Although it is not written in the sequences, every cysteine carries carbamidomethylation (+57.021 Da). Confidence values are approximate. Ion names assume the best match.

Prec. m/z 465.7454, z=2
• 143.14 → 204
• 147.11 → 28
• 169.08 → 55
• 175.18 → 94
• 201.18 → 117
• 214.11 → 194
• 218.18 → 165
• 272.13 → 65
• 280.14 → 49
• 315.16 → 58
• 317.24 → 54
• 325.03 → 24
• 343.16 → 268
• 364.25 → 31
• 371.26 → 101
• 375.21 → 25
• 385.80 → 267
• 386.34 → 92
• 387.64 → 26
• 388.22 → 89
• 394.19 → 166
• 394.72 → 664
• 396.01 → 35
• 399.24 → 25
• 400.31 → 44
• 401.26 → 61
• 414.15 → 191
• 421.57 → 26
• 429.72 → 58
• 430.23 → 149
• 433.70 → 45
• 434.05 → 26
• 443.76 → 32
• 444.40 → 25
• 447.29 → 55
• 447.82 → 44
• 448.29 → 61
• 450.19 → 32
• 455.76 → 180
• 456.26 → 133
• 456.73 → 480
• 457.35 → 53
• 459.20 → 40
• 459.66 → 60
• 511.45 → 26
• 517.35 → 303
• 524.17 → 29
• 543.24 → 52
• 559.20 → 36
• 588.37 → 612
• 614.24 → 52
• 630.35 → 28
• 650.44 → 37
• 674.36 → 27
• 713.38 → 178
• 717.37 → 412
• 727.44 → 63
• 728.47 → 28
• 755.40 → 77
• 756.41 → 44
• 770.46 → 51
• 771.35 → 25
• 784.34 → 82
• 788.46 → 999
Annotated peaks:
m/z 143.14: b2+
m/z 147.11: y1+
m/z 201.18: y2-NH3+
m/z 214.11: b3+
m/z 218.18: y2+
m/z 315.16: a4+
m/z 317.24: y3+
m/z 343.16: b4+
m/z 371.26: y4-NH3+
m/z 385.80: y8-H2O++
m/z 388.22: y4+
m/z 394.72: y8++
m/z 414.15: b5+
m/z 430.23: y9++
m/z 456.73: p-H2O++
m/z 517.35: y5+
m/z 543.24: b6+
m/z 588.37: y6+
m/z 614.24: b7+
m/z 713.38: b8+
m/z 717.37: y7+
m/z 770.46: y8-H2O+
m/z 784.34: b9+
m/z 788.46: y8+
Putative peptide: AAAEAEAVAK
Confidence: very strong
Mods: none
Elemental formula: C39H67N11O15
Theoretical neutral mass: 929.4818 Da
Error: -6.0 ppm
Intensity explained: 73%
Backbone bonds with an ion: 9 of 9
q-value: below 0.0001

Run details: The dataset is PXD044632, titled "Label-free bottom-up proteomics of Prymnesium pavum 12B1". Taxon: Prymnesium parvum. The digesting enzyme was trypsin. These are CID spectra acquired on Orbitrap Fusion. The fragment scans are low resolution (about ±0.5 m/z).